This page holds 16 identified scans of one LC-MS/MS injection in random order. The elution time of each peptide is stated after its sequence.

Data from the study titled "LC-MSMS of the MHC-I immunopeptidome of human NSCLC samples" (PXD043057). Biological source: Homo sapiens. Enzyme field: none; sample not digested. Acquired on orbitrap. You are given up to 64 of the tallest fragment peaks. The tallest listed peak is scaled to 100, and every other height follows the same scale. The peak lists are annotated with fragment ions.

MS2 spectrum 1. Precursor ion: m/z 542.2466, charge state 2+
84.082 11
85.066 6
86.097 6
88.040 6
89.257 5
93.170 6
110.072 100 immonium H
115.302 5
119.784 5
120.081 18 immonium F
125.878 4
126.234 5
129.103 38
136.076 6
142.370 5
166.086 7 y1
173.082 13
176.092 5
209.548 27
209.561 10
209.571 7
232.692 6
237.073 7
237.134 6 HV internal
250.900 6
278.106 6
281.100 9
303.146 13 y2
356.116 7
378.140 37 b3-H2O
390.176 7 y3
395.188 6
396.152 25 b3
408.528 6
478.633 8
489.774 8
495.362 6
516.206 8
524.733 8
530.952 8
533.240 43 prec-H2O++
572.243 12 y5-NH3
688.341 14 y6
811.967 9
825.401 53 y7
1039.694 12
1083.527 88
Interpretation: EEHVQASHF
Certainty: 0.99
Elution time: 29.9 minutes

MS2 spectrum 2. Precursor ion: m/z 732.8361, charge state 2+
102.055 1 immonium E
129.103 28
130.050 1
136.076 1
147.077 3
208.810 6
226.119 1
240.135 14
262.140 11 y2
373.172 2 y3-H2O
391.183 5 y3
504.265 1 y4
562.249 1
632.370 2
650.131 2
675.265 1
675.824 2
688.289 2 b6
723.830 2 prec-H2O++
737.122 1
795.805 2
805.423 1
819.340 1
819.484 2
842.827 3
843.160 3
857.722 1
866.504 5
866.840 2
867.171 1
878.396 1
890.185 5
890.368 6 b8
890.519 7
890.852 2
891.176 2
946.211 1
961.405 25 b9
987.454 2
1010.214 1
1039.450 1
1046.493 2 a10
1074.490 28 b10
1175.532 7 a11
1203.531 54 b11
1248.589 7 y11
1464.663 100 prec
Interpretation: SEAREDMAALEKD
Certainty: 0.99
Elution time: 44.2 minutes

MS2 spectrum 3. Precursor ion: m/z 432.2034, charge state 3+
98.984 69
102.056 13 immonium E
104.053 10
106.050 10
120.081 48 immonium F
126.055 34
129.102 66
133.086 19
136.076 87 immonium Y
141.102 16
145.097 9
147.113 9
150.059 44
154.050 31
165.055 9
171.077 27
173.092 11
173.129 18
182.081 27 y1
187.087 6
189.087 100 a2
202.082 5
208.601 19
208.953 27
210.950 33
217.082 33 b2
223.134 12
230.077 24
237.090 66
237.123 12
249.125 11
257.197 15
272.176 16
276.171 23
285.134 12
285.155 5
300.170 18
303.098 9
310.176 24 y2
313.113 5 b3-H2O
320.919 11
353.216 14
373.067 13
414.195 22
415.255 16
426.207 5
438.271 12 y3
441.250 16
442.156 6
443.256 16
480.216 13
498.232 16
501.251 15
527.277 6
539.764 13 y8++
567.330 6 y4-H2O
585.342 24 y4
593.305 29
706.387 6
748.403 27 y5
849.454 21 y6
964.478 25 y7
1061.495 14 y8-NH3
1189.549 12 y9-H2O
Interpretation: SENDTYFKKY
Certainty: 0.99
Elution time: 44.6 minutes

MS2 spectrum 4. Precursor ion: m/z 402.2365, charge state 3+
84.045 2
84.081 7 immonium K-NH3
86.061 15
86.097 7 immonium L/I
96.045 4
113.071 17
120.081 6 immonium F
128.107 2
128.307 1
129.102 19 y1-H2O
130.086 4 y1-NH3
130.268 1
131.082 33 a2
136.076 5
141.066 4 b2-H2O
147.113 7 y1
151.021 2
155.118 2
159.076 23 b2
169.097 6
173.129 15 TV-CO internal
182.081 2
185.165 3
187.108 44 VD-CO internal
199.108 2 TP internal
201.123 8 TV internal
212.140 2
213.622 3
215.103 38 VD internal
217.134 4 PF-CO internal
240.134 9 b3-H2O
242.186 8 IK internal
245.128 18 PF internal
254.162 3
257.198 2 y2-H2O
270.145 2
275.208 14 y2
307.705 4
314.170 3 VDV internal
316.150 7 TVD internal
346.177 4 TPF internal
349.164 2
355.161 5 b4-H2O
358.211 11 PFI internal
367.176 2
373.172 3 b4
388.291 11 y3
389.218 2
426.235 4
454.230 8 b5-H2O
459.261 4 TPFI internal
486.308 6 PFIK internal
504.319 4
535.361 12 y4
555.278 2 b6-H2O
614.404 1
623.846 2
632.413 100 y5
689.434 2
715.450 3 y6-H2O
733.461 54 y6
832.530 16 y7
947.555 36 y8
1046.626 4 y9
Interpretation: GTVDVTPFIKK
Certainty: 0.99
Elution time: 60.3 minutes

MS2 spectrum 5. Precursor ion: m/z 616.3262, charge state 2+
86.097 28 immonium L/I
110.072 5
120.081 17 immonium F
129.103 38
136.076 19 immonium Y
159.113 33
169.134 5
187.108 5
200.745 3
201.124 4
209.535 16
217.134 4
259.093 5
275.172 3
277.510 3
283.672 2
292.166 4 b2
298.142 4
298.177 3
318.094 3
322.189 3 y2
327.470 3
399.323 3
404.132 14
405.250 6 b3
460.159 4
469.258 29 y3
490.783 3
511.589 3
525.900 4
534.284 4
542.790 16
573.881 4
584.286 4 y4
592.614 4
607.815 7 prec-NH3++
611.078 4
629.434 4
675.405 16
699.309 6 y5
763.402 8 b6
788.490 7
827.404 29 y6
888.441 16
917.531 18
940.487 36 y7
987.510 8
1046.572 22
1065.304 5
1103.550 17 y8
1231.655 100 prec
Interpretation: KYIKDDFRF
Certainty: 0.99
Likely also present: SVEEISTLVQK, 2+, precursor 616.84. Ions: b2 187.11, y2 275.17, y6 675.41, y7 788.49, y8 917.53, y9 1046.57
Elution time: 64.0 minutes

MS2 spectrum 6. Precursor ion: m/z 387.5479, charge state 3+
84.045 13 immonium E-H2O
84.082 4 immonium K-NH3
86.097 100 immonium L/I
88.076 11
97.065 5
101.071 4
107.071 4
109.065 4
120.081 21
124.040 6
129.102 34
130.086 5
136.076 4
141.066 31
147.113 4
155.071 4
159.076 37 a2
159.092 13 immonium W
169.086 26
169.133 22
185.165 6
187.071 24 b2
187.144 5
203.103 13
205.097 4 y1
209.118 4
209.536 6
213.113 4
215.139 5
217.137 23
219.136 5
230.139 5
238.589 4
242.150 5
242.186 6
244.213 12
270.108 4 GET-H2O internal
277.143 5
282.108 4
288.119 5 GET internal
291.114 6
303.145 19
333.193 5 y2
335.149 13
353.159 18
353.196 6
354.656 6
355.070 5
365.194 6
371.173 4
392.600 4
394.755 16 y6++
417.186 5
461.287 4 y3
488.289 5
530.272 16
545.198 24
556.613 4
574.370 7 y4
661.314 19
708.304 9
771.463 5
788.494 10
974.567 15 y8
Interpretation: GEGETLLKKW
Certainty: 0.99
Elution time: 67.4 minutes

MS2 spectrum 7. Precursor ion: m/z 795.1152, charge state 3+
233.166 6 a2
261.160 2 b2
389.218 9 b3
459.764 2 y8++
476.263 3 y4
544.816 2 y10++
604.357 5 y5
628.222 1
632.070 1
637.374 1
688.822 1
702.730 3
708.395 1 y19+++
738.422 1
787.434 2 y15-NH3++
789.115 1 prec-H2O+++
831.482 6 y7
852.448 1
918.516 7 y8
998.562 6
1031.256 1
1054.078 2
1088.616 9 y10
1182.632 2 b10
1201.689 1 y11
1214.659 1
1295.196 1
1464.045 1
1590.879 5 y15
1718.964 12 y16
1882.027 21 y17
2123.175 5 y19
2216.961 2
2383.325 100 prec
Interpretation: FLQIYKQGGFLGLSNIKFRPG
Certainty: 0.99
Elution time: 103.0 minutes

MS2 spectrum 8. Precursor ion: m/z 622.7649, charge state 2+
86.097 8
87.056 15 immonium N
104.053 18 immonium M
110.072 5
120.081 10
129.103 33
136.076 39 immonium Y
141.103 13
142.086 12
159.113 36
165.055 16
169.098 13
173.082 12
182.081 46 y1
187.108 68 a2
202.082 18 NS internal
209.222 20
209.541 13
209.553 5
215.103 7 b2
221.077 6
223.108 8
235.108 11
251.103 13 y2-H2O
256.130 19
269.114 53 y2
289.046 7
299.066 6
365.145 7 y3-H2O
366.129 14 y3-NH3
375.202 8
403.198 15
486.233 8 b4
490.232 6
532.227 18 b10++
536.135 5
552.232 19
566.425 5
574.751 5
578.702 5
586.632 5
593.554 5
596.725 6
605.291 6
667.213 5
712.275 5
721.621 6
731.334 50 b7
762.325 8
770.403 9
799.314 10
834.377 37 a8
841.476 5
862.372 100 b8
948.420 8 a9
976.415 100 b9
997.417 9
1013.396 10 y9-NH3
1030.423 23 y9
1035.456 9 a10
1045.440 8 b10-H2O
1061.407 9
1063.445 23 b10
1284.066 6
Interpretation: DVDRSGTMNSY
Certainty: 0.99
Elution time: 32.6 minutes

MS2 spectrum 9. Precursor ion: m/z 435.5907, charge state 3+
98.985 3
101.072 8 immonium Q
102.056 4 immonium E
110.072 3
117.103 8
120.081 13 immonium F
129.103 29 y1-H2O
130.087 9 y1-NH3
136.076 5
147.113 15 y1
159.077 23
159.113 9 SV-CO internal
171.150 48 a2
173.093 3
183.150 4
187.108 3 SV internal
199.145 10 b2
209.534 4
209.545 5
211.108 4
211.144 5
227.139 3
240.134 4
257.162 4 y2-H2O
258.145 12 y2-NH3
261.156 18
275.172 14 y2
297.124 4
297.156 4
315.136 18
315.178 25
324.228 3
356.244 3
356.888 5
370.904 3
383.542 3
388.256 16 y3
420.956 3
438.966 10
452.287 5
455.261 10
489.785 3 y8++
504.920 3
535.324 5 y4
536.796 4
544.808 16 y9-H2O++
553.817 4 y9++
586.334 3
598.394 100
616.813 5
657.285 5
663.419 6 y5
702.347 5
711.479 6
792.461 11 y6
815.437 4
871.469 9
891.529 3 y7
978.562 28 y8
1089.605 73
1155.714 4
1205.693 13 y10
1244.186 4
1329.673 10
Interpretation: VVQSVEKFIQK
Certainty: 0.99
Elution time: 56.4 minutes

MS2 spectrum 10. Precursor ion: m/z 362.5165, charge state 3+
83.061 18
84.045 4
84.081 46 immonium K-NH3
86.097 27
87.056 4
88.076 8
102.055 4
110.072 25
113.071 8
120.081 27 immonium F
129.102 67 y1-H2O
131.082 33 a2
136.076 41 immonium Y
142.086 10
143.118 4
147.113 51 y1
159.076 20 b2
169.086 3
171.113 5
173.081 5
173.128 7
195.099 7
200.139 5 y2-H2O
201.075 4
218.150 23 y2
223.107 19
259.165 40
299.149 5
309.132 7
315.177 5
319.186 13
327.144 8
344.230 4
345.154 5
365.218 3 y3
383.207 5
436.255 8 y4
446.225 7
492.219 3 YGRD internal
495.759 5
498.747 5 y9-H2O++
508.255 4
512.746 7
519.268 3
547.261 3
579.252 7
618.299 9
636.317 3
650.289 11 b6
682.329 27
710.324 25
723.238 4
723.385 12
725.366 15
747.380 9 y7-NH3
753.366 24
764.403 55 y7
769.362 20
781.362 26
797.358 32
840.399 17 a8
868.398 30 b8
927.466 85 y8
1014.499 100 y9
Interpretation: ASYGRDAFAK
Certainty: 0.99
Elution time: 30.8 minutes

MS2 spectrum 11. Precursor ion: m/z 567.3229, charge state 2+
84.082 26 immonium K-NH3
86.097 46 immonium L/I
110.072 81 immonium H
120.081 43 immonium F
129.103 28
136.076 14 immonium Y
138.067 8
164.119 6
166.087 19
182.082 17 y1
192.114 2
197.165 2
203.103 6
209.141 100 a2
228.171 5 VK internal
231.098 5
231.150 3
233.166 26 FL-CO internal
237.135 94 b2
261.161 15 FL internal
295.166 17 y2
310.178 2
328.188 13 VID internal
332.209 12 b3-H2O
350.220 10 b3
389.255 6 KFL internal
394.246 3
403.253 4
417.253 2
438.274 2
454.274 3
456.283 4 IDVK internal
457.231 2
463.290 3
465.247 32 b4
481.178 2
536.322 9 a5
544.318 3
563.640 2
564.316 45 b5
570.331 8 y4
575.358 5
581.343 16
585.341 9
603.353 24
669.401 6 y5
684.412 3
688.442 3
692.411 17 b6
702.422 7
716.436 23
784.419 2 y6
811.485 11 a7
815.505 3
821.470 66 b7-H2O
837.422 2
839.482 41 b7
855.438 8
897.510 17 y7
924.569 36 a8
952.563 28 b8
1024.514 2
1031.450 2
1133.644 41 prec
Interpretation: HVIDVKFLY
Certainty: 0.99
Elution time: 82.0 minutes

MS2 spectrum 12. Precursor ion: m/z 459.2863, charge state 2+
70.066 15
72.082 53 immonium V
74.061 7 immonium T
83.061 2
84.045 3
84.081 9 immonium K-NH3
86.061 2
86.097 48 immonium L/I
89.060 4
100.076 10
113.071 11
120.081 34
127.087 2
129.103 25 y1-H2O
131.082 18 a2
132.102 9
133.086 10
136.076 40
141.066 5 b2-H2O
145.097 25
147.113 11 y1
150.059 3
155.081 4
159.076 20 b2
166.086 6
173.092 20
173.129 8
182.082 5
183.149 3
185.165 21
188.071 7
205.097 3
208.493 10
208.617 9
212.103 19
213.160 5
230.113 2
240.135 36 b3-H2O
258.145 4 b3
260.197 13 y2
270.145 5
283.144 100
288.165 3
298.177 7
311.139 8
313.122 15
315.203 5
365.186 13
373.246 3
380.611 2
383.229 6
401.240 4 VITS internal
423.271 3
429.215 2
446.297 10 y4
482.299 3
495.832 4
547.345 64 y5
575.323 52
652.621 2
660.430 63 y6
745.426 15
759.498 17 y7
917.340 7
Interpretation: GTVITSVIK
Certainty: 0.99
Elution time: 59.8 minutes

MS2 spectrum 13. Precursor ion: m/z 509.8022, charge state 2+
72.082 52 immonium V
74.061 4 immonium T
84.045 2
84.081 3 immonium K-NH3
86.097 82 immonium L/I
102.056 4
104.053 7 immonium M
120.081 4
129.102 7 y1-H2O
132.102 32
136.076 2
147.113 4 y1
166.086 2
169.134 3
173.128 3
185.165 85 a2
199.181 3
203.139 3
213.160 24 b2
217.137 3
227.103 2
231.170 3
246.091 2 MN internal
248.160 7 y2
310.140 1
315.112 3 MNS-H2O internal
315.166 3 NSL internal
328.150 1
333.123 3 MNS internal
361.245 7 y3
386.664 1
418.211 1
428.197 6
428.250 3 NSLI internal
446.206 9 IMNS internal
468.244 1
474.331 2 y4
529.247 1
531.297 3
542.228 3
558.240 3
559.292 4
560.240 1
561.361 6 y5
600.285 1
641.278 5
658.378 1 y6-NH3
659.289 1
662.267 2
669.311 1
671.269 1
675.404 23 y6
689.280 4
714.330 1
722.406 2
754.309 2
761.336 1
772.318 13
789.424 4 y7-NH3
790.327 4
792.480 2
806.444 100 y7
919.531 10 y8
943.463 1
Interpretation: VIMNSLITK
Certainty: 0.99
Elution time: 62.3 minutes

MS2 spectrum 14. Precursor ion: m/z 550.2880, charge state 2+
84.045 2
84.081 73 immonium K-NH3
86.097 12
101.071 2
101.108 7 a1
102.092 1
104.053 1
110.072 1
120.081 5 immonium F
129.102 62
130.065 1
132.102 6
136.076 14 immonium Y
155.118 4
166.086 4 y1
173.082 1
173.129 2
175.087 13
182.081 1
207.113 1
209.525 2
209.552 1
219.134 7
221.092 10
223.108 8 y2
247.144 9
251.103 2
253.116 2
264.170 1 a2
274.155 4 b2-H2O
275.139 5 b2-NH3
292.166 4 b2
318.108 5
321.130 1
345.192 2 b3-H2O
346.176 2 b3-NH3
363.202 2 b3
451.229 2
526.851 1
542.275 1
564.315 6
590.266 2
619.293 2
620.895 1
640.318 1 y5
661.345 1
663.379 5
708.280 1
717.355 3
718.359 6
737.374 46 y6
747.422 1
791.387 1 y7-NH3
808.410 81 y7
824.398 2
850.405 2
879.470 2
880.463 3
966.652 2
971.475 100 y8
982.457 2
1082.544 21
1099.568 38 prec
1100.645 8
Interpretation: KYAPRFNGF
Certainty: 0.99
Elution time: 61.3 minutes

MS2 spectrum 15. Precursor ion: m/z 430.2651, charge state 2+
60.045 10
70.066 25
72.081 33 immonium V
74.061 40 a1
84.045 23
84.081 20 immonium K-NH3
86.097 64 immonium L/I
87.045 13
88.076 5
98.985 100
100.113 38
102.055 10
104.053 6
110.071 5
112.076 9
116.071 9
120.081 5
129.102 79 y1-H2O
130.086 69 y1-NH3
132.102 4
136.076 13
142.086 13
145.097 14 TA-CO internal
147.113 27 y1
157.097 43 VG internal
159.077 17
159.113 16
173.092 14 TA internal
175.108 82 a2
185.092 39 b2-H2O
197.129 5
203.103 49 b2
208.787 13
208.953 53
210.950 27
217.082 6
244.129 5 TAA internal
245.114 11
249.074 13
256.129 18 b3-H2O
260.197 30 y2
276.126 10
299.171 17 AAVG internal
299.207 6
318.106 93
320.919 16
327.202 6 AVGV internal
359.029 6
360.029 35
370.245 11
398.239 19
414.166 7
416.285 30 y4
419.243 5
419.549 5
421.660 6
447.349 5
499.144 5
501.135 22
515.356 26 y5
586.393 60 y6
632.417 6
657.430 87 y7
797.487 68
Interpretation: TTAAVGVLK
Certainty: 0.99
Elution time: 40.1 minutes

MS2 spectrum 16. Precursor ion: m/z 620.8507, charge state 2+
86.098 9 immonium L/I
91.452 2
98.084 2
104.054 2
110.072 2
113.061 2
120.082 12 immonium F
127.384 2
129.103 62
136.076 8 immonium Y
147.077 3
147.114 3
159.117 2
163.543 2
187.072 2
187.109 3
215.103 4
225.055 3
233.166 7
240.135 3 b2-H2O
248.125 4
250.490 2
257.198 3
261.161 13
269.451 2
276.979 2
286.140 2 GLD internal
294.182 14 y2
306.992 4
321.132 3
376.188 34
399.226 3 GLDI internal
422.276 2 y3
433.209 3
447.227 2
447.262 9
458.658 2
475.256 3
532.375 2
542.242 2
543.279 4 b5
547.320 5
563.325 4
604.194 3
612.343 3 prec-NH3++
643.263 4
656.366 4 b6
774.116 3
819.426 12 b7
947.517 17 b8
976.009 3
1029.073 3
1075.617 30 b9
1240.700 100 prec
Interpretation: KEGLDIYKKF
Certainty: 0.99
Elution time: 59.3 minutes